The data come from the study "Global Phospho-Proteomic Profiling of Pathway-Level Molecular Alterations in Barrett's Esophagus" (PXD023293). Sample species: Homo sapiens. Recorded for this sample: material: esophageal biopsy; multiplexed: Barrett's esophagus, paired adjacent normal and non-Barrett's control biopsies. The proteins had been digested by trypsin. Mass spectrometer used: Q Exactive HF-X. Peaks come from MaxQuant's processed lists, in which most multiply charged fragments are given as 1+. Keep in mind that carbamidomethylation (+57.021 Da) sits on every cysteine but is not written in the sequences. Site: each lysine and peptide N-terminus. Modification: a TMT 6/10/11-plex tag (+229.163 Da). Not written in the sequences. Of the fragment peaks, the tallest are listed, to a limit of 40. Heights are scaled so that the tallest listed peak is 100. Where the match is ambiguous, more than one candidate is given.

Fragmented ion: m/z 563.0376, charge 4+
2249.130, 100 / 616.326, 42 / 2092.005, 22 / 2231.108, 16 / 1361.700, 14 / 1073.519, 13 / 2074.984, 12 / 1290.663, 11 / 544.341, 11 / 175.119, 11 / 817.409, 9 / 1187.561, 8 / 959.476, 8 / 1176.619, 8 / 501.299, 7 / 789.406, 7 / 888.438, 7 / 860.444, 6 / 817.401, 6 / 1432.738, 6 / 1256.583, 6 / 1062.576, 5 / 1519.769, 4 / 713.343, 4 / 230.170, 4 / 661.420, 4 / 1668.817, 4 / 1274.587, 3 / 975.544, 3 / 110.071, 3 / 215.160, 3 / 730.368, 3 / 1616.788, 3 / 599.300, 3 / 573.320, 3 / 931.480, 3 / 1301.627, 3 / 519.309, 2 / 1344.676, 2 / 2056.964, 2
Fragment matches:
mz,ion
175.119,y1
230.170,whole tag
501.299,b2
599.300,b3-NH3
616.326,b3
661.420,y3
713.343,b4-NH3
730.368,b4
789.406,a5
817.401,b5
817.409,y13^2
860.444,a6
888.438,b6
931.480,a7
959.476,b7
975.544,y6
1062.576,y7
1073.519,b8
1176.619,y8
1187.561,b9
1256.583,b10-H2O
1274.587,b10
1290.663,y9
1344.676,y10-NH3
1361.700,y10
1432.738,y11
1519.769,y12
1616.788,y13-NH3
2249.130,precursor
Best candidate: RDDNSAANNSANEKER - confident, 99%
Modifications: only the fixed ones
Elemental formula: C83[13C]8H151N29[15N]2O35
Calculated monoisotopic mass: 2248.1198 Da
Share of listed intensity explained: 79%
Bond coverage: 11 of 15
Taxon: Homo sapiens